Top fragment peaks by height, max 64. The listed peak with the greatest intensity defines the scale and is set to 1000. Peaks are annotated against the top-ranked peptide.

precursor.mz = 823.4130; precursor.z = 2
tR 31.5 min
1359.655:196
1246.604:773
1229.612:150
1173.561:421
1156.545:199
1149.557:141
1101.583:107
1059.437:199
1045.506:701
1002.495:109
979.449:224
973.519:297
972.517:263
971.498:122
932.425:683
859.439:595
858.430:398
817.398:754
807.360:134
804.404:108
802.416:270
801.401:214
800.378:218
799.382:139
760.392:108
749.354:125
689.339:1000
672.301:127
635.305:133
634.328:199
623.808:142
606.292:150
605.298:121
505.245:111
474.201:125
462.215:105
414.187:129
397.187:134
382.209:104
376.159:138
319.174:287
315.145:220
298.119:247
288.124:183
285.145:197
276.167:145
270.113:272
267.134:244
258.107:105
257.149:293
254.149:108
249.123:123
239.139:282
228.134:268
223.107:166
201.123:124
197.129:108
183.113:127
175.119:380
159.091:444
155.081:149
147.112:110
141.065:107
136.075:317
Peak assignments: imm(W) 159.091, y1 175.119, b3 228.134, y2-NH3 376.159, b5-H2O 382.209, y10^2+ 623.808, y4 634.328, y5 749.354, y7 979.449, y9 1149.557, y10 1246.604
Leading candidate: AGVATPGLTEDQLW(+31.99)R
Conf.: high
Next best: none
Modifications: dioxidation on W14
Monoisotopic mass: 1644.8107 Da
Precursor error: +0.4 ppm
Matched intensity: 19%
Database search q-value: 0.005
Taxon: Mus musculus
Neutral mass: 1644.811 Da

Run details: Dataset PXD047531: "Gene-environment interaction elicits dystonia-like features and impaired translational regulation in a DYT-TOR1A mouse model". The biological source of the sample is Mus musculus. Conditions of this sample: material: cerebral cortex; treatment: naive (no nerve injury); fraction: 5. Enzyme: trypsin. MS/MS on Orbitrap Fusion, fragmentation by HCD.